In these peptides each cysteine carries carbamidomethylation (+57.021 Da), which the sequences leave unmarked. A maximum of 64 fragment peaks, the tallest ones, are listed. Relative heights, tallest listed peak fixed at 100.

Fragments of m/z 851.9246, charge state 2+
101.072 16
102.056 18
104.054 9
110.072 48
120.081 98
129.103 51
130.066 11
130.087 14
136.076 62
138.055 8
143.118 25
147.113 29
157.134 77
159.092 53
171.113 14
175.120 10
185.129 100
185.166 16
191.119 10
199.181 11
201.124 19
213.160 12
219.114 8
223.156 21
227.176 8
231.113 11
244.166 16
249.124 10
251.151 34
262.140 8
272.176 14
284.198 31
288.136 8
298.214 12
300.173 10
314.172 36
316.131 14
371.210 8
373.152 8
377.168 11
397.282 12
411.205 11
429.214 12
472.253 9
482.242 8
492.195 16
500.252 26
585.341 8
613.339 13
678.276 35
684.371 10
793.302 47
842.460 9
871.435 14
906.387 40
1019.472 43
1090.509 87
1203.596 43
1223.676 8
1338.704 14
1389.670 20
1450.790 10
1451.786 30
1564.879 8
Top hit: ALEWLALIDWDDDK [0.99]
Chemical formula: C79H115N17O25 | Monoisotopic mass: 1701.8250 Da | Precursor error: +5.7 ppm | Share of listed intensity explained: 60% | Protein's organism: Homo sapiens | Stretches of unproven order: A1-L2
Matched peaks:
m/z 102.056: imm(E)
m/z 129.103: y1-18
m/z 130.087: y1-17
m/z 147.113: y1
m/z 157.134: a2
m/z 159.092: imm(W)
m/z 185.129: b2
m/z 199.181: int. LI-28
m/z 227.176: int. LI
m/z 262.140: y2
m/z 272.176: int. WL-28
m/z 288.136: int. EW-28
m/z 298.214: int. LAL
m/z 300.173: int. WL
m/z 314.172: b3
m/z 316.131: int. EW
m/z 371.210: int. WLA
m/z 377.168: y3
m/z 411.205: int. LEW-18
m/z 429.214: int. LEW
m/z 482.242: b4-18
m/z 492.195: y4
m/z 500.252: b4
m/z 585.341: a5
m/z 613.339: b5
m/z 678.276: y5
m/z 684.371: b6
m/z 793.302: y6
m/z 906.387: y7
m/z 1019.472: y8
m/z 1090.509: y9
m/z 1203.596: y10
m/z 1389.670: y11

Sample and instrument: The sample derives from Homo sapiens. Proteolysis was carried out with trypsin. Dissociation method: HCD.